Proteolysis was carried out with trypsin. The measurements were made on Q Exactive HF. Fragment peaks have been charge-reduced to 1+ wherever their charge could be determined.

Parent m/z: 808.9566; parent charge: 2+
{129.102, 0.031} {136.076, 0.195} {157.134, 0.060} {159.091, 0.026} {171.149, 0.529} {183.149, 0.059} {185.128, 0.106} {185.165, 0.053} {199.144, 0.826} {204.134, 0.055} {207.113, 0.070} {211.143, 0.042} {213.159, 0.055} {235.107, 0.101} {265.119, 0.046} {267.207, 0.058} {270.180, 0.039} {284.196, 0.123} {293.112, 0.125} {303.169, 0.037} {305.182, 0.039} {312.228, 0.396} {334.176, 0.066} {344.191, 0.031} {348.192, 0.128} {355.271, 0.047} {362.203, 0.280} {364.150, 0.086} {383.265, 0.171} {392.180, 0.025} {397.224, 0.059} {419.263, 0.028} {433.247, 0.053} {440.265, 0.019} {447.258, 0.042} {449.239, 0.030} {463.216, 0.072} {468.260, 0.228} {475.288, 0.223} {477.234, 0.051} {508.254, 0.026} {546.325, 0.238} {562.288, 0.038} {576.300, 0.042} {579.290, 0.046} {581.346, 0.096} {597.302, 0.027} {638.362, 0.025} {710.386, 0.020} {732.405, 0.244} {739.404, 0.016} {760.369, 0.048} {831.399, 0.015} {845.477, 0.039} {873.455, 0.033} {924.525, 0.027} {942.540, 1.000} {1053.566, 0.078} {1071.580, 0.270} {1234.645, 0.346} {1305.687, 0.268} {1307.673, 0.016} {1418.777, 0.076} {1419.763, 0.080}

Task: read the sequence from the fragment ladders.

Neutral mass 1615.899 Da (precursor m/z 808.9566, 2+).

For the y series, read from the C-terminus and start from water plus a proton (19.018):
y2 204.134: +185.116 = a gap that fits G + K (order open)
y3 305.182: +101.048 = T
y4 362.203: +57.021 = G
y5 475.288: +113.085 = L/I
y7 732.405: +257.117 = a gap that fits A + W, or E + Q (order open)
y9 942.540: +210.135 = a gap that fits L/I + P (order open)
y11 1234.645: +292.105 = a gap that fits E + Y (order open)
y12 1305.687: +71.042 = A
y13 1418.777: +113.090 = L/I
Last y ion to MH+: 198.13 = a mass that would fit V + V

b series, reading in from the N-terminus, initial value a proton (1.007):
b2 199.144: +198.137 = a mass that would fit V + V
b3 312.228: +113.084 = L/I
b4 383.265: +71.037 = A
b5 546.325: +163.060 = Y
b? 1071.580: +525.255 = a gap, not read here

b 546.325 plus y 942.540 differs from the neutral mass plus two protons by 129.05 = E
b 1071.580 plus y 732.405 differs from the neutral mass plus two protons by 186.07 = W
b 1071.580 plus y 475.288 differs from the neutral mass plus two protons by 71.05 = A

Together the steps give <gap 198.137>LAYE<gap 210.135>WALGT<gap 185.116>, with each open stretch written as its mass. Leu and Ile weigh the same, so both are written L.

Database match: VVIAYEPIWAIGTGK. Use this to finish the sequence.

198.137 = VV (calculated 198.137)
210.135 = PI (calculated 210.137)
185.116 = GK (calculated 185.116)
Total: 1615.897 Da calculated, 1615.899 Da from the precursor.

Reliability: high
Fragment assignments: y1-H2O = 129.102, immonium Y = 136.076, internal IA-CO = 157.134, immonium W = 159.091, a2 = 171.149, internal PI-CO = 183.149, internal IA = 185.128, internal VI-CO = 185.165, b2 = 199.144, y2 = 204.134, internal AY-CO = 207.113, internal PI = 211.143, internal VI = 213.159, internal AY = 235.107, internal YE-CO = 265.119, internal VIA = 284.196, internal YE = 293.112, y3 = 305.182, b3 = 312.228, y4-H2O = 344.191, internal IAY = 348.192, a4 = 355.271, y4 = 362.203, internal AYE = 364.150, b4 = 383.265, internal PIW = 397.224, internal VIAY = 447.258, internal PIWA = 468.260, y5 = 475.288, internal IAYE = 477.234, b5 = 546.325, internal PIWAI = 581.346, internal PIWAIG = 638.362, y7 = 732.405, y9-H2O = 924.525, y9 = 942.540, b9 = 1071.580, y11 = 1234.645, y12 = 1305.687, y13 = 1418.777